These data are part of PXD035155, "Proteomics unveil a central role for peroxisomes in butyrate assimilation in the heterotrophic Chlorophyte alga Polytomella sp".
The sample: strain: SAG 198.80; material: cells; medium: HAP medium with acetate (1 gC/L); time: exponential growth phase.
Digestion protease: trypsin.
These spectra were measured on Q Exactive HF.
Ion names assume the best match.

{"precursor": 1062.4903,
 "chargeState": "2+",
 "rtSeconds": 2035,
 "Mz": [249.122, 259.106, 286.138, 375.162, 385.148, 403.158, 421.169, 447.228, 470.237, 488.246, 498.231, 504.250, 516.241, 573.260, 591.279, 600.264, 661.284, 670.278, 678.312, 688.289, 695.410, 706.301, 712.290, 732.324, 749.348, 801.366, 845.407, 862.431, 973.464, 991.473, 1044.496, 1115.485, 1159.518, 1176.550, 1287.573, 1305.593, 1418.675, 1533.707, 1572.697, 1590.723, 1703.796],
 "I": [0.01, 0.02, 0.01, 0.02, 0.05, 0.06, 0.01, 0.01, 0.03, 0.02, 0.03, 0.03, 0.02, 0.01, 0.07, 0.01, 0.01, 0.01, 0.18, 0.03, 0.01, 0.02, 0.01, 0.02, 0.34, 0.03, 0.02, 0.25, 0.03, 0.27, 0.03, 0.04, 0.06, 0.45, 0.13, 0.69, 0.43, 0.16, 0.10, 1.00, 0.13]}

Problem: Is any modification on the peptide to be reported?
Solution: No modification to report.

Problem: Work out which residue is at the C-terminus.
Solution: Arginine, R.

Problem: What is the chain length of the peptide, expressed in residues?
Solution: Its length is 21 residues.

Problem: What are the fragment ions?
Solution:
a2+: 249.122
b2-H2O+: 259.106
int. IGD: 286.138
b4-H2O+: 403.158
b4+: 421.169
y4+: 447.228
y5+: 504.250
b5-H2O+: 516.241
b6-H2O+: 573.260
y7-NH3+: 661.284
y7+: 678.312
b7-H2O+: 688.289
b7+: 706.301
y8-NH3+: 732.324
y8+: 749.348
b8-H2O+: 801.366
y9-NH3+: 845.407
y9+: 862.431
y10-H2O+: 973.464
y10+: 991.473
y11-H2O+: 1044.496
b11-H2O+: 1115.485
y12-NH3+: 1159.518
y12+: 1176.550
y13-H2O+: 1287.573
y13+: 1305.593
y14+: 1418.675
b15+: 1533.707
y16+: 1590.723
y17+: 1703.796

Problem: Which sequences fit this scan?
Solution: EFGSIGDIENAEIASSGGQSR
Match confidence: high, 99%

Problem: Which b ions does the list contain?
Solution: b4, b7 and b15.

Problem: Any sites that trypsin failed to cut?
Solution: None.

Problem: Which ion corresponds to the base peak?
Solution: You are looking at y16+ at m/z 1590.723, which corresponds to the last 16 residues (GDIENAEIASSGGQSR), charge 1+.

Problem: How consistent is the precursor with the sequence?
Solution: That is an error of -5.0 ppm, since the calculated m/z is 1062.4956.